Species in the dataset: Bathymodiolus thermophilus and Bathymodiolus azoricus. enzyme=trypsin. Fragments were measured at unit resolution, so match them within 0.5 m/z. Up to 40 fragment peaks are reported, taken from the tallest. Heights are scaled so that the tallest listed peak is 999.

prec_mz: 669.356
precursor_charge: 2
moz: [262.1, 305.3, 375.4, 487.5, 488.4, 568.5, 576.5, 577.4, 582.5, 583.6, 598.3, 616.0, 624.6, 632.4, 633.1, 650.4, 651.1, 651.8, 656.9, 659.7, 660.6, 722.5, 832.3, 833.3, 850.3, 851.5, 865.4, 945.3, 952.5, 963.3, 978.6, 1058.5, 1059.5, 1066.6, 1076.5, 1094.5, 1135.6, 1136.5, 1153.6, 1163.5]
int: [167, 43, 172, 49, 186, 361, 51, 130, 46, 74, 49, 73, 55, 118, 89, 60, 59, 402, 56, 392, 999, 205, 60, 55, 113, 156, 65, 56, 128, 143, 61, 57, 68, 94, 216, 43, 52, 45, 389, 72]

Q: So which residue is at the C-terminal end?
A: Arginine, i.e. R.

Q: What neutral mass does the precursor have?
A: Evaluating 2 × (m/z − 1.00728) gives 1336.697 Da.

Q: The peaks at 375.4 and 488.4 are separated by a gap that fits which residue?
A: With a residue mass of 113.1, leucine or isoleucine (L/I) matches the gap of 113.0.

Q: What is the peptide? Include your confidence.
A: {"AISNTEAYLLSR": "confident"}

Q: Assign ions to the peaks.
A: {"y2": 262.1, "y3": 375.4, "y4": 488.4, "y6": 722.5, "y7": 851.5, "y8": 952.5, "y9": 1066.6, "y10": 1153.6, "y10(2+)": 577.4, "b8": 850.3, "b9": 963.3, "b10": 1076.5, "b11": 1163.5, "y10-18(2+)": 568.5, "b6-18": 598.3, "b8-18": 832.3, "b9-18": 945.3, "b10-18": 1058.5, "b10-17": 1059.5, "p-18(2+)": 660.6}